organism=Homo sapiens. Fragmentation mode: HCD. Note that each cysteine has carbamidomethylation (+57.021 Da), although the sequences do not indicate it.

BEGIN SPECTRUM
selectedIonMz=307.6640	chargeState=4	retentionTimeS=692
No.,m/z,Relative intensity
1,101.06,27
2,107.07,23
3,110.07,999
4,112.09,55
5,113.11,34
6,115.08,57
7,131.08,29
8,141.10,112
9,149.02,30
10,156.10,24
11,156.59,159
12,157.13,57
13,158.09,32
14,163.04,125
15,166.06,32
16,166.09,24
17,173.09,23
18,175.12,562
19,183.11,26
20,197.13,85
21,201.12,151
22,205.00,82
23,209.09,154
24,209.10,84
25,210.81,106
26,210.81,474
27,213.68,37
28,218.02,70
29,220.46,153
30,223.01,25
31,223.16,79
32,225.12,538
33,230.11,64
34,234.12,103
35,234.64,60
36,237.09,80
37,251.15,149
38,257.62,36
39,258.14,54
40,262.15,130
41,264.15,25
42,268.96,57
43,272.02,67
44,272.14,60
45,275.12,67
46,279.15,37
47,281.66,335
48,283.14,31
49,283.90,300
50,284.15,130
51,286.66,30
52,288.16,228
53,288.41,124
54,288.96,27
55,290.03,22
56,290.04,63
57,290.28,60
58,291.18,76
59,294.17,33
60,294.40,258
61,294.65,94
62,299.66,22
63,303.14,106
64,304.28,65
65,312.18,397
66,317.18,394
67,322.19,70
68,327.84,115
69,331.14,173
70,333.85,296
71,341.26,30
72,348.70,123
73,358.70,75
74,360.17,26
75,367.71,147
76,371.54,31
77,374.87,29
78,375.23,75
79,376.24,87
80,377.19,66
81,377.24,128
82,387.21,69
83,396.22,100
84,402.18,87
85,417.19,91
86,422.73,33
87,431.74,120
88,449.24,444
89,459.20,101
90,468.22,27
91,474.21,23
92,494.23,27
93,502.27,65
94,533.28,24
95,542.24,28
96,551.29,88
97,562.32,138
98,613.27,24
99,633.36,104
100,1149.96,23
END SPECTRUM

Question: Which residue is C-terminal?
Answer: Residue: arginine (R).

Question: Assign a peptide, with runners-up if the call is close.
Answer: DLHAGTALHHR
Probability: 99%

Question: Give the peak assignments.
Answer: y1 (175.12); y2 (312.18); y2^2 (156.59); y3 (449.24); y3^2 (225.12); y4 (562.32); y4^2 (281.66); y5 (633.36); y5^2 (317.18); y6^2 (367.71); y7^2 (396.22); y8^2 (431.74); y8^3 (288.16); y9^3 (333.85); y10^3 (371.54); b5 (494.23); y1-NH3 (158.09); y2-H2O (294.17); y6-H2O^2 (358.70); y7-H2O^2 (387.21); y8-H2O^2 (422.73); a2 (201.12); TA internal (173.09); HA internal (209.10); LH-CO internal (223.16); AGT internal (230.11); LH internal (251.15); HH internal (275.12); LHA internal (322.19); imm H (110.07); imm R-NH3 (112.09)